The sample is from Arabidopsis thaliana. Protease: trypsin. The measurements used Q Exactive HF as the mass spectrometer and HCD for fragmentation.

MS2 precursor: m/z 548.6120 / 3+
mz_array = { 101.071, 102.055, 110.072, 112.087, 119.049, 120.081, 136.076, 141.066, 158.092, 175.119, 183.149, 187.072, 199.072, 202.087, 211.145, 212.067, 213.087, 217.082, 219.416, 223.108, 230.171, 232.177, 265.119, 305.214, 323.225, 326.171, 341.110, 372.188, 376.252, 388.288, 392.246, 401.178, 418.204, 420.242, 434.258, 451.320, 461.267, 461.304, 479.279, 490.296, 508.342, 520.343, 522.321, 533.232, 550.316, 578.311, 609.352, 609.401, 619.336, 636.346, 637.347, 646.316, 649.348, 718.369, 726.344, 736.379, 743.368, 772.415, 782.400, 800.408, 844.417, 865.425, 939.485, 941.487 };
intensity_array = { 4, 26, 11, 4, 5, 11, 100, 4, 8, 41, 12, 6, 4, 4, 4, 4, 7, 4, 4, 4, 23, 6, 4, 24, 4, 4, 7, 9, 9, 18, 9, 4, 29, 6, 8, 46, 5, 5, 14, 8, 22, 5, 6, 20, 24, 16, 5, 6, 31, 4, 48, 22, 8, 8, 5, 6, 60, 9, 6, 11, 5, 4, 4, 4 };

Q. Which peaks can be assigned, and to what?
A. 101.071 imm Q | 112.087 imm R-NH3 | 136.076 imm Y | 158.092 y1-NH3 | 175.119 y1 | 183.149 internal PL-CO | 211.145 internal PL | 265.119 internal YT | 305.214 cleaved tag | 326.171 internal PLD | 372.188 y6^2+ | 392.246 b1 | 401.178 y3-NH3 | 418.204 y3 | 461.267 b2-H2O | 479.279 b2 | 522.321 a3 | 533.232 y4 | 550.316 b3 | 609.352 a4 | 619.336 b4-H2O | 637.347 b4 | 646.316 y5 | 726.344 y6-NH3 | 743.368 y6 | 772.415 a5 | 782.400 b5-H2O | 800.408 b5 | 844.417 y7

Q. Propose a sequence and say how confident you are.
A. (+304.21)-SSASYTPLDQDR
How sure: very high

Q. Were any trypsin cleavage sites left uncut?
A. Missed sites: 0.

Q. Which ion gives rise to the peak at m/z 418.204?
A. m/z 418.204 represents y3, namely the last 3 residues (QDR), charge 1+.

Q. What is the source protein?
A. F18B13.11 protein (F19K16.1, Q9S7T4), residues 124 to 135; the same sequence is also encoded elsewhere (other genes: 2).